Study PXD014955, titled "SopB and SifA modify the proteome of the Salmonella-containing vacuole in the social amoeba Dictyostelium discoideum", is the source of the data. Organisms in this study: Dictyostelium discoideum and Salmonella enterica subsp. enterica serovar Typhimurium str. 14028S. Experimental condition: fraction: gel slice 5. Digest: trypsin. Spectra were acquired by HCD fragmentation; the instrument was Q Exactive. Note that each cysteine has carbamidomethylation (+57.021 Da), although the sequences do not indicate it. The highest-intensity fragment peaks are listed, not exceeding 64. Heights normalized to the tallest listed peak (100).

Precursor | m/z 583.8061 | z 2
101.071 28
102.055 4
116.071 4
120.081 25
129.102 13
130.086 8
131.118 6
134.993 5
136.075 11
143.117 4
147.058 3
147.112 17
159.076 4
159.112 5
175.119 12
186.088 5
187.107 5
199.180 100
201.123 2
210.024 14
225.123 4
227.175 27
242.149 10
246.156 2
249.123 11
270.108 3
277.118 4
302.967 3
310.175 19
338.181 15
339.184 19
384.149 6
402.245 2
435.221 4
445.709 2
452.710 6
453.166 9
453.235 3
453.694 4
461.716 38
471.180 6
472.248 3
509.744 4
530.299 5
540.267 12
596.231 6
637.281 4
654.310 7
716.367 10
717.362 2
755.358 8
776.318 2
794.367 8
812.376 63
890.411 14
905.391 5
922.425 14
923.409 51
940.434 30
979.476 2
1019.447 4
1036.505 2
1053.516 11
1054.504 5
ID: ILQGTNSE(me)YK
Conf.: 90%
Mods: methylation on E8
Share of listed intensity explained: 66%
Source protein: Inosine-5'-monophosphate dehydrogenase (impdh, Q54QQ0)
Residues: 7-16
Precursor neutral mass: 1165.598 Da
Fragment matches:
immonium Q: 101.071
y1-H2O: 129.102
y1-NH3: 130.086
immonium Y: 136.075
y1: 147.112
int GT: 159.076
int QG: 186.088
a2: 199.180
b2: 227.175
int LQ: 242.149
y2: 310.175
y3-H2O: 435.221
y3: 453.235
y8-H2O++: 461.716
y4: 540.267
y5-NH3: 637.281
y5: 654.310
y6: 755.358
y7-H2O: 794.367
y7: 812.376
y8-H2O: 922.425
y8-NH3: 923.409
y8: 940.434
y9: 1053.516